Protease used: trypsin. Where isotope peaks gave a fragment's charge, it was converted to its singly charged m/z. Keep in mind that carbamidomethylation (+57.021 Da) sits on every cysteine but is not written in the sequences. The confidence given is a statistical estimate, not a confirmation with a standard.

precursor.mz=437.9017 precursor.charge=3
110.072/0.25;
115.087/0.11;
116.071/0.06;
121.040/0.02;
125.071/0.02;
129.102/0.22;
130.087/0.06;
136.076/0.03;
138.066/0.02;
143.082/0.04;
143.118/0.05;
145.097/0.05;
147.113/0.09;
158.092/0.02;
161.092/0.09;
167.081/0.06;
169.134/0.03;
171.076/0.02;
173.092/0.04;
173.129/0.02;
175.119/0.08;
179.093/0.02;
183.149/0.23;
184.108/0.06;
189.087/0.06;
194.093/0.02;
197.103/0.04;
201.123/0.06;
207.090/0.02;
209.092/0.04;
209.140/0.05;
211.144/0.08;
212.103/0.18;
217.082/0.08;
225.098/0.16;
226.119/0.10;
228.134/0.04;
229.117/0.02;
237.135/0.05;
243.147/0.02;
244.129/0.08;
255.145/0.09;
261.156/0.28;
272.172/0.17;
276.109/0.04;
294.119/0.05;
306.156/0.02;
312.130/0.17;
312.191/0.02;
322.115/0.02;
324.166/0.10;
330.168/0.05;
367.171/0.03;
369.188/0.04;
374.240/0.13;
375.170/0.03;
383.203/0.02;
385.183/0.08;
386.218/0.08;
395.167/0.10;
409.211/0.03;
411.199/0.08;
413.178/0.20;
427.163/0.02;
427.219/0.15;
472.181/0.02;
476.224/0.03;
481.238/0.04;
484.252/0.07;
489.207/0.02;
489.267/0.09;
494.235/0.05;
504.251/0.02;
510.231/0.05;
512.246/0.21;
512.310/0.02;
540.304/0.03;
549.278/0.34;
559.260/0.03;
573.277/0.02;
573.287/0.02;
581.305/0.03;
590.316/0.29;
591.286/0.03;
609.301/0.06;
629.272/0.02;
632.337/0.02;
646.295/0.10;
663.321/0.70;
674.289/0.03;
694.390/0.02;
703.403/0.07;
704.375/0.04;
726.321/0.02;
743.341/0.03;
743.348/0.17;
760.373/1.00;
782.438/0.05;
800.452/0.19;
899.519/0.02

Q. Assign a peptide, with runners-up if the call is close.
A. TSSHVPITDINK
Posterior probability: 99%

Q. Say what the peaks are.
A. 147.113 y(1) | 261.156 y(2) | 374.240 y(3) | 489.267 y(4) | 590.316 y(5) | 703.403 y(6) | 800.452 y(7) | 899.519 y(8) | 189.087 b(2) | 413.178 b(4) | 207.090 b(4)^2 | 512.246 b(5) | 609.301 b(6) | 129.102 y(1)-H2O | 130.087 y(1)-NH3 | 243.147 y(2)-H2O | 244.129 y(2)-NH3 | 573.287 y(5)-NH3 | 782.438 y(7)-H2O | 171.076 b(2)-H2O | 395.167 b(4)-H2O | 494.235 b(5)-H2O | 591.286 b(6)-H2O | 704.375 b(7)-H2O | 161.092 a(2) | 385.183 a(4) | 484.252 a(5) | 581.305 a(6) | 294.119 int(SSH-H2O) | 306.156 int(SHV-H2O) | 312.130 int(SSH) | 312.191 int(PIT) | 324.166 int(SHV) | 330.168 int(ITD) | 411.199 int(SSHV) | 427.219 int(PITD) | 540.304 int(PITDI) | 110.072 imm(H)